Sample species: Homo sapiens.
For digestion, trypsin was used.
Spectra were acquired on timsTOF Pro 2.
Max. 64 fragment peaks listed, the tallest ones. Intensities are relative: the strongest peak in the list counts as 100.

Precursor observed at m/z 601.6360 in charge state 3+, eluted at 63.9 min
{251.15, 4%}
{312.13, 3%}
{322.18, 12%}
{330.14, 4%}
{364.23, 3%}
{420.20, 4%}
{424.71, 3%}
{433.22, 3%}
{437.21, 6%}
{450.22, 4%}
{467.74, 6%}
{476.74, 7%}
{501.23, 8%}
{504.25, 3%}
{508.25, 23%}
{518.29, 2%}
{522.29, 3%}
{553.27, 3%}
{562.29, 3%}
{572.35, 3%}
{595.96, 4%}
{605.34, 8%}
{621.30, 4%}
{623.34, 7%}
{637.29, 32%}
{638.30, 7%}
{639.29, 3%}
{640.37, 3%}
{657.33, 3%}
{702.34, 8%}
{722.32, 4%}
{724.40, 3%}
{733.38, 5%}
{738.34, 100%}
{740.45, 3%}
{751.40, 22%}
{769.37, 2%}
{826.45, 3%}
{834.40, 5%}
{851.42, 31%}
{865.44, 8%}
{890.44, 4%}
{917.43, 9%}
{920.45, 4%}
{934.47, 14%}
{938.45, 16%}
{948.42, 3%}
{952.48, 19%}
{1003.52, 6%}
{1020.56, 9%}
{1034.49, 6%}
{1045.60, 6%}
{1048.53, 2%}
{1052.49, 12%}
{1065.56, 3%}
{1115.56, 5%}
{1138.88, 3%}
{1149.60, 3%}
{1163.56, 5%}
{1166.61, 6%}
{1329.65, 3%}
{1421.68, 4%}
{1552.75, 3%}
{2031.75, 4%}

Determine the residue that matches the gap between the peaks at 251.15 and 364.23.
The residue mass of leucine or isoleucine (L/I) is 113.08, which matches the gap of 113.08.

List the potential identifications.
LHLGTTQNSLTEADFR
Posterior probability: 99%

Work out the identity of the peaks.
251.15 b2, 322.18 y2, 364.23 b3, 424.71 b8-NH3^2+, 433.22 b8^2+, 437.21 y3, 467.74 b9-H2O^2+, 476.74 b9^2+, 508.25 y4, 522.29 b5, 595.96 parent-NH3^3+, 605.34 b6-H2O, 623.34 b6, 637.29 y5, 738.34 y6, 751.40 b7, 834.40 y7-NH3, 851.42 y7, 865.44 b8, 920.45 y8-H2O, 934.47 b9-H2O, 938.45 y8, 952.48 b9, 1034.49 y9-H2O, 1048.53 b10-NH3, 1052.49 y9, 1065.56 b10, 1166.61 b11, 1552.75 y14

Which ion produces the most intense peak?
The ion y6 accounts for m/z 738.34: the last 6 residues (TEADFR), charge 1+.

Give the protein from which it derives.
Vacuolar protein sorting-associated protein 4B (VPS4B, O75351), residues 312 to 327.

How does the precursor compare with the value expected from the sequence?
theoretical_mz=601.6392; error=-5.4 ppm.